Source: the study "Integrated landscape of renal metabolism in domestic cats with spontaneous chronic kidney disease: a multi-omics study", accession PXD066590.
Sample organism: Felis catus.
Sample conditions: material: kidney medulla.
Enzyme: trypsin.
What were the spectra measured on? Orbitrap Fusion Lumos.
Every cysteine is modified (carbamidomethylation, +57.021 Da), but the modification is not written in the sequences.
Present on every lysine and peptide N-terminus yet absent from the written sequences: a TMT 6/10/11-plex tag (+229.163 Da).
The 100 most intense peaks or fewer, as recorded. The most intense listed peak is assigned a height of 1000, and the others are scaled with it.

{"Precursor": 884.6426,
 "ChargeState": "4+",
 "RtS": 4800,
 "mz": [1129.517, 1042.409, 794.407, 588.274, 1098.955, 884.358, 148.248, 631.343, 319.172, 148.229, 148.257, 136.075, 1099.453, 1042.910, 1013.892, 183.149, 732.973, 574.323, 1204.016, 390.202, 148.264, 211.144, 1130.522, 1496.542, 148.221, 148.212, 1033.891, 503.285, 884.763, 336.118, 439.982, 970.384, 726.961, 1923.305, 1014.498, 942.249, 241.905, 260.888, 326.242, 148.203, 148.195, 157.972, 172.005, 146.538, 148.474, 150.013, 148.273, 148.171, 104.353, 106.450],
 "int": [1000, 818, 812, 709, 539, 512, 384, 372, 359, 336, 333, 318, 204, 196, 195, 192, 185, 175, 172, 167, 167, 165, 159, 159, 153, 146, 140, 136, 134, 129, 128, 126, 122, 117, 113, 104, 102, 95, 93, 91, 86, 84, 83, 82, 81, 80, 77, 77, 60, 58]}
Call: CLAGYYGDPIIGSGDHCRPCPCPDGPDSGR (confidence 0.90)
Modified residues: only the fixed ones
Elemental formula: C144[13C]4H224N43[15N]O49S4
Mass error: +1.0 ppm
Intensity explained: 65%
Bonds covered: 13 of 29
Species: Felis catus
Neutral mass: 3534.541 Da
Stretches of unproven order: Y6-G7, P9-I10, G14-D24, G25-D27, S28-R30
What each peak is: 136.075 Y immonium; 183.149 internal PI-CO; 211.144 internal PI; 319.172 y3+; 336.118 internal YGD; 390.202 b1+; 503.285 b2+; 574.323 b3+; 588.274 y6+; 631.343 b4+; 732.973 y20+++; 794.407 b5+; 970.384 y17++; 1013.892 y18++; 1014.498 b7+; 1033.891 y19-NH3++; 1042.409 y19++; 1042.910 y19++ M+1; 1098.955 y20++; 1099.453 y20++ M+1; 1129.517 b8+; 1130.522 b8+ M+1; 1204.016 y22++